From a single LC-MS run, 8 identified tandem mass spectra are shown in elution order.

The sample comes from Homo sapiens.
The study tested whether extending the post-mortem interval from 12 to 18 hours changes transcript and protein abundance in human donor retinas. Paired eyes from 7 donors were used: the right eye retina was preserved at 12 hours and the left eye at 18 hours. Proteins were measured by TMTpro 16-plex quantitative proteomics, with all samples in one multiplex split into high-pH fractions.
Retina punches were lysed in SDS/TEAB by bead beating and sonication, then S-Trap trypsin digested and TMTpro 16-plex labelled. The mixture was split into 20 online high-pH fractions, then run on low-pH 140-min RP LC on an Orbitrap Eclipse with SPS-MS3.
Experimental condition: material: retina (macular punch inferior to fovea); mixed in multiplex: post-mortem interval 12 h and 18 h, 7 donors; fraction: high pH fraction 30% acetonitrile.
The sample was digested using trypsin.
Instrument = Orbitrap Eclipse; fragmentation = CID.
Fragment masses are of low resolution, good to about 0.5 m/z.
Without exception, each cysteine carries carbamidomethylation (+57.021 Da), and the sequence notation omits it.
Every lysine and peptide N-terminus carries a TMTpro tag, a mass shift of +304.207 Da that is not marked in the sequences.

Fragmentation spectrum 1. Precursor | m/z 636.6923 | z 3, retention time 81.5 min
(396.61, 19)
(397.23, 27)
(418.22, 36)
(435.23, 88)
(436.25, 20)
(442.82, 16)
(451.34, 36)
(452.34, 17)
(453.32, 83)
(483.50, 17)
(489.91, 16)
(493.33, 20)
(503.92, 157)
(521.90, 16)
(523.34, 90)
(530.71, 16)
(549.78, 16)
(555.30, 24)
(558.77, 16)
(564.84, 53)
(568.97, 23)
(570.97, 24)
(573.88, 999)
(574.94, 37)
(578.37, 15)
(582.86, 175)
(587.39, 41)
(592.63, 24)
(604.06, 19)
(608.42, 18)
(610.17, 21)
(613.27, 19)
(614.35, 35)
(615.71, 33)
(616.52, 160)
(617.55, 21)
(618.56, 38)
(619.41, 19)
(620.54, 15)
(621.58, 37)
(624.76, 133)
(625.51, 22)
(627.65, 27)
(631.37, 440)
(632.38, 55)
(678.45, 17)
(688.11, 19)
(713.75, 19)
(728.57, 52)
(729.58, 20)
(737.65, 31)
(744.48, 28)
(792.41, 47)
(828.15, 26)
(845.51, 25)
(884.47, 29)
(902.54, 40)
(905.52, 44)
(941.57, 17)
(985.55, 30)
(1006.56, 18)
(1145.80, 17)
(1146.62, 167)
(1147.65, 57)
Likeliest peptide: ELMNLTGTIPVPYR (very strong)
PTMs: only the fixed ones
Order taken from the database: E1-N4, P10-V11, P12-R14
Peak assignments: y3 +PYR = 435.23 | y5 +PV = 631.37 | y6 +I = 744.48 | y7 +T = 845.51 | y8 +G = 902.54 | b4 = 792.41 | b5 +L = 905.52 | b5++ = 453.32 | b6++ +T = 503.92 | b8++ +GT = 582.86 | y3-NH3 = 418.22 | y5-NH3 = 614.35 | y8-H2O = 884.47 | y9-H2O = 985.55 | b7-H2O++ = 523.34 | b8-H2O = 1146.62 | b8-H2O++ = 573.88 | y3 M+1 = 436.25 | y5 M+1 = 632.38

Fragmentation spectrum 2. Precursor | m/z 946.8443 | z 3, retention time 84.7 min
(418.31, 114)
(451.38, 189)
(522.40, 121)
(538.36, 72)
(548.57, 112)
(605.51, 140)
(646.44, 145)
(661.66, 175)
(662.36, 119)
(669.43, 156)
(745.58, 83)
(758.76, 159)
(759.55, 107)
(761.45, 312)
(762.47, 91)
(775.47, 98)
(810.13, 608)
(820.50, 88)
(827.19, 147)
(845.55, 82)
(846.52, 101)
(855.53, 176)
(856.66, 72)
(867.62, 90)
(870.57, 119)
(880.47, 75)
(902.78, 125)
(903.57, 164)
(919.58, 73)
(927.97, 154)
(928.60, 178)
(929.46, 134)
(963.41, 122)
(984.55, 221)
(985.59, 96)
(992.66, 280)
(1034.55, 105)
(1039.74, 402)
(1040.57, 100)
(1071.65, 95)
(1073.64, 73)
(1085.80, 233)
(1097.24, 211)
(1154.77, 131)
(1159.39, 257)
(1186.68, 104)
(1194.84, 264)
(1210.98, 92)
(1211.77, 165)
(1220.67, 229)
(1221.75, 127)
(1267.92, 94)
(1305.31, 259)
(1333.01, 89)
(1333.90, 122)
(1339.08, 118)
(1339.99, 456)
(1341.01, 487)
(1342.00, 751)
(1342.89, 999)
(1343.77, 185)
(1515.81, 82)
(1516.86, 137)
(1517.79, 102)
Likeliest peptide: LLDDAMAADKSDEWFAK (very strong)
PTMs: only the fixed ones
Order taken from the database: A5-M6
Peak assignments: y1 +K = 451.38 | y2 +A = 522.40 | y3 +F = 669.43 | y4 +W = 855.53 | y5 +E = 984.55 | y7 +SD = 1186.68 | y8++ +K = 810.13 | y9++ +D = 867.62 | y13++ = 1039.74 | y14++ +D = 1097.24 | y15++ +D = 1154.77 | b1 +L = 418.31 | b3 +LD = 646.44 | b4 +D = 761.45 | b6 +AM = 963.41 | b7 +A = 1034.55 | b9 +AD = 1220.67 | b10++ +K = 827.19 | b11++ +S = 870.57 | b12++ +D = 927.97 | b13++ +E = 992.66 | b14++ +W = 1085.80 | b15++ +F = 1159.39 | b16++ +A = 1194.84 | b4 M+1 = 762.47 | y4 M+1 = 856.66 | y5 M+1 = 985.59 | b9 M+1 = 1221.75

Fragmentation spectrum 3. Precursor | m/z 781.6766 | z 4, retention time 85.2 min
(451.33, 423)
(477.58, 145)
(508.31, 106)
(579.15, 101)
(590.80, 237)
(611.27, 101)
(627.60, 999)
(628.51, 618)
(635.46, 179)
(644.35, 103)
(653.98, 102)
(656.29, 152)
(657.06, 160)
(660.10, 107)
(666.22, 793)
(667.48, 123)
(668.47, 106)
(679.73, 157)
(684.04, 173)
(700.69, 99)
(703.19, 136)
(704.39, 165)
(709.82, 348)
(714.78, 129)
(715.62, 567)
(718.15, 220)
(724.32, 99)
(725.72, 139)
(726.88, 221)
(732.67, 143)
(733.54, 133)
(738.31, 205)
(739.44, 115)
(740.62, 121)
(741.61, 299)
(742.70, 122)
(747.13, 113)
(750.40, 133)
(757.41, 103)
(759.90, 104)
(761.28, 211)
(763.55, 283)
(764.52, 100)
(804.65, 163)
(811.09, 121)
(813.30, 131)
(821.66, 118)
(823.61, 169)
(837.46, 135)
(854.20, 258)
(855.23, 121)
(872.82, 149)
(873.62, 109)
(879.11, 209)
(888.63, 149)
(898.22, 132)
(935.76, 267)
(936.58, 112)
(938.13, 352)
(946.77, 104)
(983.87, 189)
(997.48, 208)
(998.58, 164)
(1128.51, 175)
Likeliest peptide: IIHTDIKPENILMCVDDAYVR (very strong)
PTMs: only the fixed ones
Order taken from the database: I1-K7, P8-L12, A18-R21
Peak assignments: y4 = 508.31 | y6 +DD = 738.31 | y7 +V = 837.46 | y8 +C = 997.48 | y9 +M = 1128.51 | b7++ = 715.62 | b12+++ = 666.22 | y15+++ or b13+++ = 709.82 | y6 M+1 = 739.44

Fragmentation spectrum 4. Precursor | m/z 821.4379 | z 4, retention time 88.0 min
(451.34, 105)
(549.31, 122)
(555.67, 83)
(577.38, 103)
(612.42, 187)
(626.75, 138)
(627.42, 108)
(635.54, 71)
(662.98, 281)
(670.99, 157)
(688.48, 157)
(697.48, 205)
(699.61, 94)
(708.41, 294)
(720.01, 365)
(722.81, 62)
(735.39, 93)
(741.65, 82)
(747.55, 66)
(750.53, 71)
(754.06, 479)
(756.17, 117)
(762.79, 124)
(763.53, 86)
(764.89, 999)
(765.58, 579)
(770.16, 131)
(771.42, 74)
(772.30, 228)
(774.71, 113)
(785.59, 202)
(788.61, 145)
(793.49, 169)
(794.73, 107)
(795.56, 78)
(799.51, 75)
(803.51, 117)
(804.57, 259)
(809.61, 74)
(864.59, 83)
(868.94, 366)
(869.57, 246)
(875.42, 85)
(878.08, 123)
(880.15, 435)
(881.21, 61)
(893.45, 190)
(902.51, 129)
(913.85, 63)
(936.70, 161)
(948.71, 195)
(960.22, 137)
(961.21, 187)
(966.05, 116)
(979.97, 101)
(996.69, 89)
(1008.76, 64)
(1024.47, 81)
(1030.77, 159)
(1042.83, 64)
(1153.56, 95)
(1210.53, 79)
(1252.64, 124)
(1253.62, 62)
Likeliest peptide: FSCEPAGGLTSLTEPPKGPGFGVQAGL (strong)
PTMs: only the fixed ones
Order taken from the database: F1-L9, T13-E14, P15-K17, G18-L27
Peak assignments: y10 = 902.51 | y13++ +PPK = 764.89 | y15++ +TE = 880.15 | y16++ +L = 936.70 | y17++ +S = 979.97 | y18++ +T = 1030.77 | b14++ = 878.08 | b13-H2O++ = 804.57 | b14-H2O++ = 868.94

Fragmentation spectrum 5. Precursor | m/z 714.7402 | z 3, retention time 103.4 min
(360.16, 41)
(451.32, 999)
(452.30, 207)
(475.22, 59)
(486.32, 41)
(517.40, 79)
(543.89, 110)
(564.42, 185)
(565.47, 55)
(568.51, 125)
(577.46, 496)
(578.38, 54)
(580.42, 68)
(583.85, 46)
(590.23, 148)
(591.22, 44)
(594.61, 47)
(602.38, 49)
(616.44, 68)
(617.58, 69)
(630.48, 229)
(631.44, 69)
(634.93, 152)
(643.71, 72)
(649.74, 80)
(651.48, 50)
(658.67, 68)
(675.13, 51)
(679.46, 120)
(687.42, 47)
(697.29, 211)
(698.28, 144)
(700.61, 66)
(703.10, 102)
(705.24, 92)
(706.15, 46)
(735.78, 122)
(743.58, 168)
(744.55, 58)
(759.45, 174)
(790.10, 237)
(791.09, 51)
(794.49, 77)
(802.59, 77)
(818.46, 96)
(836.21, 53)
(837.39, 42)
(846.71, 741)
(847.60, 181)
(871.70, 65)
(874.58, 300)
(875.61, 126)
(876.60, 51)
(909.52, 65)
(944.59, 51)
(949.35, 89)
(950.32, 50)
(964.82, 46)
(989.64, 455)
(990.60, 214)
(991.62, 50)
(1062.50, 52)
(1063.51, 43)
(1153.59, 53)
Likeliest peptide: VIILMDPFDDDLK (very strong)
PTMs: only the fixed ones
Order taken from the database: V1-I2
Peak assignments: y1 +K = 451.32 | y2 +L = 564.42 | y3 +D = 679.46 | y4 +D = 794.49 | y5 +D = 909.52 | y7 +PF = 1153.59 | y7++ = 577.46 | y8++ +D = 634.93 | y9++ +M = 700.61 | b2 +VI = 517.40 | b3 +I = 630.48 | b4 +L = 743.58 | b5 +M = 874.58 | b6 +D = 989.64 | b7++ +P = 543.89 | b8++ +F = 617.58 | b11++ +DDD = 790.10 | b12++ +L = 846.71 | y7-H2O++ = 568.51 | b6-H2O++ = 486.32 | a3 = 602.38 | y1 M+1 = 452.30 | y2 M+1 = 565.47 | b3 M+1 = 631.44 | b4 M+1 = 744.55 | b5 M+1 = 875.61 | b6 M+1 = 990.60

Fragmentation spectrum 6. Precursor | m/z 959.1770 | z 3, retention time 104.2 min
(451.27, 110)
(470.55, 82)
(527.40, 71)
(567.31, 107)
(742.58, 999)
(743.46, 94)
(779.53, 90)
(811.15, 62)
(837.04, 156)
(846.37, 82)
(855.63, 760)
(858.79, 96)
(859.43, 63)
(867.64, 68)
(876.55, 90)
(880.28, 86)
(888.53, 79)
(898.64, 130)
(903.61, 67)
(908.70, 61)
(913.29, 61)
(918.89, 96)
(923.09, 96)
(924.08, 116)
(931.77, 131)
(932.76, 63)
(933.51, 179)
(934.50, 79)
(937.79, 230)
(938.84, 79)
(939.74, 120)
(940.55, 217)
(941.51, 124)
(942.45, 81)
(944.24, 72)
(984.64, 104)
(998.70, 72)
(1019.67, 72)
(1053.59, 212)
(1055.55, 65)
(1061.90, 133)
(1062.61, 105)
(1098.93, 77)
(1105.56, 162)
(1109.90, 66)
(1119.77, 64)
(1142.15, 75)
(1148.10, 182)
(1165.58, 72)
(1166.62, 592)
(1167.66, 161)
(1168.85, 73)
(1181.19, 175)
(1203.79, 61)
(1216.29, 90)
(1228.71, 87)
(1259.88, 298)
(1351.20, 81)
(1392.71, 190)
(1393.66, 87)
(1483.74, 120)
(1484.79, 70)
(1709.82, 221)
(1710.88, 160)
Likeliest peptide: DFPFELIPEPPEGGLPGPWALHR (strong)
PTMs: only the fixed ones
Order taken from the database: P3-E5, P8-E9, P10-E12, G13-L15, P16-G17, P18-H22
Peak assignments: y6 = 779.53 | y8 +PG = 933.51 | y14 = 1483.74 | y14++ = 742.58 | y16 +PE = 1709.82 | y16++ = 855.63 | y22++ = 1228.71 | b2 +DF = 567.31 | b5 +PFE = 940.55 | b6 +L = 1053.59 | b6++ = 527.40 | b7 +I = 1166.62 | b9 +PE = 1392.71 | b12++ +PPE = 858.79 | b22++ = 1351.20 | y8 M+1 = 934.50 | b5 M+1 = 941.51 | b7 M+1 = 1167.66 | b9 M+1 = 1393.66 | y14 M+1 = 1484.79 | y16 M+1 = 1710.88

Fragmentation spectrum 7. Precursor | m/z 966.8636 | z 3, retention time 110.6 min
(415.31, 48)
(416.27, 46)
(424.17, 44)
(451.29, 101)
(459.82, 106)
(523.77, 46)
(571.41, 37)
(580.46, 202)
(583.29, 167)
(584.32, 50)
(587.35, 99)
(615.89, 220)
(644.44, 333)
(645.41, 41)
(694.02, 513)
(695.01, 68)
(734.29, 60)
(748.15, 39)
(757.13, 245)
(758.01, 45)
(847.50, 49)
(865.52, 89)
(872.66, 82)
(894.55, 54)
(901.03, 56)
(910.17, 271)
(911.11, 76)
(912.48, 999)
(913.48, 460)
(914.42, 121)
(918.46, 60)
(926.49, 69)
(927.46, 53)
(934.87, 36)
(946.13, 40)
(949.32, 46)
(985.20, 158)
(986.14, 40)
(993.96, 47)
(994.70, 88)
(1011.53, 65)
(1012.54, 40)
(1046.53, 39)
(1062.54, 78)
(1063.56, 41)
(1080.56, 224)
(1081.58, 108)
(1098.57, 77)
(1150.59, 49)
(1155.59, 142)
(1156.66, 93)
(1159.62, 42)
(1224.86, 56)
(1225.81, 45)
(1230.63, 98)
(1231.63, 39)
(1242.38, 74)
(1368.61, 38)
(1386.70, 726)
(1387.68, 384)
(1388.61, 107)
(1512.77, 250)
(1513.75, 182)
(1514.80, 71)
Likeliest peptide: GGGEELAQLAGVPFLGSVPLDPALMR (strong)
PTMs: only the fixed ones
Order taken from the database: G1-E5, P13-L15, P19-D21, P22-R26
Peak assignments: y5 = 587.35 | y8 +PLD = 912.48 | y9 +V = 1011.53 | y10 +S = 1098.57 | y11 +G = 1155.59 | y14 +PFL = 1512.77 | y14++ = 757.13 | b5 = 734.29 | b6 +L = 847.50 | b7 +A = 918.46 | b7++ = 459.82 | b8 +Q = 1046.53 | b9 +L = 1159.62 | b9++ = 580.46 | b10 +A = 1230.63 | b10++ = 615.89 | b11++ +G = 644.44 | b12 +V = 1386.70 | b12++ = 694.02 | b15++ +PFL = 872.66 | b16++ +G = 901.03 | b18++ +SV = 993.96 | y8-H2O = 894.55 | y10-H2O = 1080.56 | b18-H2O++ = 985.20 | y8 M+1 = 913.48 | y9 M+1 = 1012.54 | b10 M+1 = 1231.63 | b12 M+1 = 1387.68 | y14 M+1 = 1513.75

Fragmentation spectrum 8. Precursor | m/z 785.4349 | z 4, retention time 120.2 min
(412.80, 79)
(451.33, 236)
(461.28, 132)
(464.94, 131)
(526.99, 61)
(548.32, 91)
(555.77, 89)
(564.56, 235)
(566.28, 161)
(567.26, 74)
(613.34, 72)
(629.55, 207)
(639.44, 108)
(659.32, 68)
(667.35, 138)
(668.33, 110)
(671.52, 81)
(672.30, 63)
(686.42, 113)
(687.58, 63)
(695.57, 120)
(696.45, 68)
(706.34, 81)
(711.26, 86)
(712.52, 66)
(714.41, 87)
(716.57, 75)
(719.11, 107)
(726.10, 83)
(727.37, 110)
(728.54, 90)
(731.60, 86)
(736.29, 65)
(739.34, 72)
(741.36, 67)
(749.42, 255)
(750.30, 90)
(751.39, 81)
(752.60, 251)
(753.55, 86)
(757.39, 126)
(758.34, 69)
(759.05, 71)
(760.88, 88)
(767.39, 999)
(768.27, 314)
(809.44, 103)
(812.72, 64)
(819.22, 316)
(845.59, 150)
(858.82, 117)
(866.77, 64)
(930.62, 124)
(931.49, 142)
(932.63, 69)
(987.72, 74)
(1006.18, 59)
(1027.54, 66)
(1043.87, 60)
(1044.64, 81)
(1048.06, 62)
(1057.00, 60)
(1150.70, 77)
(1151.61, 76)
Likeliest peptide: GVPQIEVTFDIDANGILNVTATDK (very strong)
PTMs: only the fixed ones
Order taken from the database: G1-V2, P3-Q4, I5-V7, F9-D12, N14-I16, L17-V19, T20-A21
Peak assignments: y1 +K = 451.33 | y2 +D = 566.28 | y3 +T = 667.35 | y12++ = 760.88 | y16++ = 1006.18 | b2 +GV = 461.28 | b4 +PQ = 686.42 | b7 +IEV = 1027.54 | b13++ = 845.59 | b16++ +NGI = 987.72 | b19++ +LNV = 1150.70 | y2-H2O = 548.32 | y2 M+1 = 567.26 | b4 M+1 = 687.58